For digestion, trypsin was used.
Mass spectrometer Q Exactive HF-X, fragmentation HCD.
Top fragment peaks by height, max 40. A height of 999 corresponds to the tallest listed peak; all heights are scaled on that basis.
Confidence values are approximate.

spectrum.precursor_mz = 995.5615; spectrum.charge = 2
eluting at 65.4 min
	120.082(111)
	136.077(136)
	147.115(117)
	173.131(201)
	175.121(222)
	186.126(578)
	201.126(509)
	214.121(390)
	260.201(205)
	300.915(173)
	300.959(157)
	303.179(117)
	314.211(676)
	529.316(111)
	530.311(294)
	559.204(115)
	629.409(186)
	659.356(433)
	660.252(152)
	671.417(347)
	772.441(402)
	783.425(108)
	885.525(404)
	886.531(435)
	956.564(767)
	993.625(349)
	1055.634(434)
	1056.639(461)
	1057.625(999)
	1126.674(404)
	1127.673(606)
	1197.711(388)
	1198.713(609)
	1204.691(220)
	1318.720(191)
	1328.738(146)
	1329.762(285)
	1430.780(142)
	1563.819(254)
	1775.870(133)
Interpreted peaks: {"120.082": "Imm-F", "147.115": "y1+", "173.131": "a2+", "201.126": "b2+", "260.201": "y2+", "314.211": "b3+", "529.316": "y10++", "629.409": "y6+", "993.625": "y10-CH4SO+", "1057.625": "y10+", "1204.691": "y11+", "1318.720": "y12+", "1563.819": "y15+"}
Possible sequences:
- SIILGGMNFPM[Oxidation]ALNAAILK - 99%
Modifications: oxidation on M11
Chemical formula: C90H152N22O24S2
Theoretical neutral mass: 1989.0791 Da
Backbone bonds with an ion: 9 of 18
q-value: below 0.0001
Observed mass: 1989.108 Da
Probably mixed in: NVDDDTMAAVALIENLQR, 2+, precursor 994.51. Ions: y1+ 175.121, b2+ 214.121, y2+ 303.179, y4+ 530.311, b5+ 559.204, y5+ 659.356, b6+ 660.252, y6+ 772.441, y7+ 885.525, y8+ 956.564, y9+ 1055.634, y10+ 1126.674, y11+ 1197.711